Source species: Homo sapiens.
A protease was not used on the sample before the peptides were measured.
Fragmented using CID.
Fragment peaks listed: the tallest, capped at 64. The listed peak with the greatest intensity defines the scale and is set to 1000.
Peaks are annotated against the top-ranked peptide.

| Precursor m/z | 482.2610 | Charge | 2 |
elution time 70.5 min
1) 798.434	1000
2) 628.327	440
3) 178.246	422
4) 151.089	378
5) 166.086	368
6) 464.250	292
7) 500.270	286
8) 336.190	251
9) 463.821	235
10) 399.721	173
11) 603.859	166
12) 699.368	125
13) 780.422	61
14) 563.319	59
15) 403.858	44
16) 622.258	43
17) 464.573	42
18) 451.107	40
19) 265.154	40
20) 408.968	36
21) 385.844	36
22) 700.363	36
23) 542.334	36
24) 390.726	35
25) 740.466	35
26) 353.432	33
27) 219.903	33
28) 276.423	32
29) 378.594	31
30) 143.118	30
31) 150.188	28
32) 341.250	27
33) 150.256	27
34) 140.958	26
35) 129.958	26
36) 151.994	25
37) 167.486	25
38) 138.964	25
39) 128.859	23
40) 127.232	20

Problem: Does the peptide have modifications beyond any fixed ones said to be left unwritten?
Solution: No, there is none to report.

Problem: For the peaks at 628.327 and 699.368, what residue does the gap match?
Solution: The gap equals 71.041 and corresponds to alanine (A), which has a residue mass of 71.037.

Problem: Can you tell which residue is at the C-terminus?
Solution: Phenylalanine (F).

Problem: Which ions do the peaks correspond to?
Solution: 166.086 (y1 +F), 265.154 (y2 +V), 336.190 (y3 +A), 464.250 (y4 +Q), 563.319 (y5 +V), 500.270 (b5), 628.327 (b6 +Q), 699.368 (b7 +A), 798.434 (b8 +V), 780.422 (b8-H2O)

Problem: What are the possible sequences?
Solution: ISAEVQAVF
P(correct): 0.99

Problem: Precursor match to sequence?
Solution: The computed m/z is 482.2609; the error is therefore +0.2 ppm.